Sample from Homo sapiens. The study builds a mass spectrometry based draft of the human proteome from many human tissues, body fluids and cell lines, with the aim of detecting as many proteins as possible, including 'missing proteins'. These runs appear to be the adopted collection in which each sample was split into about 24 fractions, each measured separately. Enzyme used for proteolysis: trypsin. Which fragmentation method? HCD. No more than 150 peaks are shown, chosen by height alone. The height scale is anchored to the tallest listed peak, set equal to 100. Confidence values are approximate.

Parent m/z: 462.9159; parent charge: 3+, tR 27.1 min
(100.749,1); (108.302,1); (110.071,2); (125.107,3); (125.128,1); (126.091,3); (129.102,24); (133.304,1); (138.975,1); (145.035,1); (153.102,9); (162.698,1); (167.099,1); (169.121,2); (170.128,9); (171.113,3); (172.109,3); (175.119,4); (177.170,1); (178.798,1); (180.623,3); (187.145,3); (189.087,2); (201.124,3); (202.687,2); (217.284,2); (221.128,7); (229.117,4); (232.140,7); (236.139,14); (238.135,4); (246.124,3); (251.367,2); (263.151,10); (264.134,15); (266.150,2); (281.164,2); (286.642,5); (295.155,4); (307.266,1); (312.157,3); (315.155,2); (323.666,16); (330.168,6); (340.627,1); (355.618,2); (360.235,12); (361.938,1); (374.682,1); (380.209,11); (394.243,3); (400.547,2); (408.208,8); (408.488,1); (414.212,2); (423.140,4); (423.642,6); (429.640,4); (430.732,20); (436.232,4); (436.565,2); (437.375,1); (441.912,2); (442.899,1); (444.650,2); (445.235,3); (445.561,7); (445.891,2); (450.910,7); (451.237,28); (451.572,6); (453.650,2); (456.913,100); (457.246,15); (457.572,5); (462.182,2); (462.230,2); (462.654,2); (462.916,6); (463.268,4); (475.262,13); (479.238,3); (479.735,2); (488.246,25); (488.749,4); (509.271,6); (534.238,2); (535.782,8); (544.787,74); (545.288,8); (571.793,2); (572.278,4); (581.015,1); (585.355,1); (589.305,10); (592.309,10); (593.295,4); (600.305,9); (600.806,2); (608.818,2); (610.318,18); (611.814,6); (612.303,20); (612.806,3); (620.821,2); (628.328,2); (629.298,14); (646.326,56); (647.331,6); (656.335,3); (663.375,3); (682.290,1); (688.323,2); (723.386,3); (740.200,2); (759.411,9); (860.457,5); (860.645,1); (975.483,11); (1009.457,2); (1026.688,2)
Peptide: (ac)-KQLDTLGNDKGR (confident, 99%)
Chemical formula: C57H99N19O21 | Calculated monoisotopic mass: 1385.7263 Da | Precursor error: -0.3 ppm | Share of listed intensity explained: 63% | Backbone bonds with an ion: 11 of 11 | Protein match: Keratin, type II cytoskeletal 4 (KRT4, P19013) | Protein's organism: Homo sapiens | Stretches of unproven order: none
Peak annotations: b1 at 171.11; y3-NH3²⁺ at 172.11; y1 at 175.12; y3²⁺ at 180.62; LD-CO internal at 201.12; LD internal at 229.12; y2 at 232.14; y4²⁺ at 238.14; b2-H2O at 281.16; y5-NH3²⁺ at 286.64; y5²⁺ at 295.16; LDT-H2O internal at 312.16; y6-NH3²⁺ at 315.16; y6²⁺ at 323.67; LDT internal at 330.17; y3 at 360.24; y7²⁺ at 380.21; b3-H2O at 394.24; y8²⁺ at 430.73; precursor-H2O³⁺ at 456.91; precursor-H2O³⁺ 13C at 457.25; precursor³⁺ at 462.92; y4 at 475.26; y9-H2O²⁺ at 479.24; y9²⁺ at 488.25; y9²⁺ 13C at 488.75; b4-H2O at 509.27; y10-H2O²⁺ at 535.78; y10²⁺ at 544.79; y10²⁺ 13C at 545.29; y5-NH3 at 572.28; y5 at 589.31; y11-NH3²⁺ at 600.31; y11-NH3²⁺ 13C at 600.81; y11²⁺ at 608.82; b5-H2O at 610.32; b5 at 628.33; y6-NH3 at 629.30; y6 at 646.33; y6 13C at 647.33; y7 at 759.41; y8 at 860.46; y9 at 975.48